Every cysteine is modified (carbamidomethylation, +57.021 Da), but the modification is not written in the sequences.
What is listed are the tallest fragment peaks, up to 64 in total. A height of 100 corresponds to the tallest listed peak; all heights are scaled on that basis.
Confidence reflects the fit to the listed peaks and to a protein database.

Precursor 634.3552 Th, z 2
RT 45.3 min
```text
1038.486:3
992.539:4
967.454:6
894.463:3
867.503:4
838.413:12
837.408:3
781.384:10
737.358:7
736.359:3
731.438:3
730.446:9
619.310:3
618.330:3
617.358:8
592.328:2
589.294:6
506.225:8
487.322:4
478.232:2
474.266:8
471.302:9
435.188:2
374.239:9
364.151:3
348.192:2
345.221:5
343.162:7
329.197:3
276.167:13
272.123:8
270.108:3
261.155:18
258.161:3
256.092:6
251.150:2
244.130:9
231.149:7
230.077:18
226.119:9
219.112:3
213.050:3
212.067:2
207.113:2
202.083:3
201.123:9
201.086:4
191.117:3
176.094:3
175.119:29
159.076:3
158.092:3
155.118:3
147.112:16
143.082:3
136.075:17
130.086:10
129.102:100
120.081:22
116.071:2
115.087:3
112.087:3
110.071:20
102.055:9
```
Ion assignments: 147.112 y1+ | 261.155 y2+ | 374.239 y3+ | 487.322 y4+ | 992.539 y9+ | 276.167 b2+ | 781.384 b7+ | 894.463 b8+ | 129.102 y1-H2O+ | 130.086 y1-NH3+ | 244.130 y2-NH3+ | 258.161 b2-H2O+ | 329.197 b3-H2O+ | 272.123 internal-AAE | 343.162 internal-AAEA | 348.192 internal-AYI | 364.151 internal-EAY | 435.188 internal-AEAY | 102.055 immonium E | 120.081 immonium F | 136.075 immonium Y
Sequence: KFAAEAYILNK - confident
Formula: C60H94N14O16 | Theoretical neutral mass: 1266.6972 Da | Error: -1.1 ppm | Protein match: Elongation factor Tu (tuf, A0A1I7ND00) | Order not fixed by the main ion series: K1-F2, A3-Y7

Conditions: Sample from Hyphomicrobium sp. MC8b. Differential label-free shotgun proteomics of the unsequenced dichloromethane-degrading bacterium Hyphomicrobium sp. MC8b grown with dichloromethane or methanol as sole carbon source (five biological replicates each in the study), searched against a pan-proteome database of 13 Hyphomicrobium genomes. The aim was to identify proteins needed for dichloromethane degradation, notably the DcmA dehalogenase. The sample: strain: MC8b; material: cells; medium: mineral minimal medium; time: exponential phase; genome: PRJEB40967. Proteins were cut into peptides with trypsin. Data acquired on Q Exactive HF.